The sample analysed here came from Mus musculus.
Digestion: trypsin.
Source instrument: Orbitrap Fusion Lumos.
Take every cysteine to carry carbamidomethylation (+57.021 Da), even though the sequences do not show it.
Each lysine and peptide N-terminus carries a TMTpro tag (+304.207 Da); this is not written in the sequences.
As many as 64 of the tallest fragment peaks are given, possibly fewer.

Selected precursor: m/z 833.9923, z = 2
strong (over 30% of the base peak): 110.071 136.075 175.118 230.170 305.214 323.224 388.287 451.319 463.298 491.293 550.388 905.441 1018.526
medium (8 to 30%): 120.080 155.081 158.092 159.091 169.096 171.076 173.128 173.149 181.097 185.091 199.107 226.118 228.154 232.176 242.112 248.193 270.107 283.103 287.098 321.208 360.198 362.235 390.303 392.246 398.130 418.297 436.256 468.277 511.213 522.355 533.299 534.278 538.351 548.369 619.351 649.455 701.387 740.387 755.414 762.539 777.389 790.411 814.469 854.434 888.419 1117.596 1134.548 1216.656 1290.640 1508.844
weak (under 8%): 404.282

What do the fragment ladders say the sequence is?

Precursor record: m/z 833.9923 | charge 2+ | neutral mass 1665.970 Da.

y ions in order from the C-terminus, measured from water plus a proton (19.018):
y1 451.319: +432.301 = K(+304.21)
y2 550.388: +99.069 = V
y3 649.455: +99.067 = V
y4 762.539: +113.084 = L/I
What is left from the last y ion to MH+: 904.44 = a gap, not read here

b ions read from the N-terminal end; the starting point is a proton (1.007):
b1 491.293: +490.286 = W with the terminal +304.21
b2 619.351: +128.058 = Q
b4 790.411: +171.060 = a mass that would fit G + N
b5 905.441: +115.030 = D
b6 1018.526: +113.085 = L/I
b7 1117.596: +99.070 = V
b8 1216.656: +99.060 = V
MH+ minus water minus the last b ion: 432.31 = K(+304.21)

These singly charged ions give only part of the sequence: WQ(171.060 Da)DLVVK. Read L as L or I.

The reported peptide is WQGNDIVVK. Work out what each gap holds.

171.060 Da is GN, whose residues add up to 171.064.
Whole peptide: calculated 1665.970 Da, measured 1665.970.

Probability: 0.99
Marked peaks:
* 451.319 = y1 +K
* 550.388 = y2 +V
* 649.455 = y3 +V
* 762.539 = y4 +I
* 491.293 = b1 +W
* 619.351 = b2 +Q
* 790.411 = b4 +GN
* 905.441 = b5 +D
* 1018.526 = b6 +I
* 1117.596 = b7 +V
* 1216.656 = b8 +V
* 888.419 = b5-NH3
* 463.298 = a1
* 287.098 = internal-GND
* 159.091 = imm W
* 305.214 = tag ion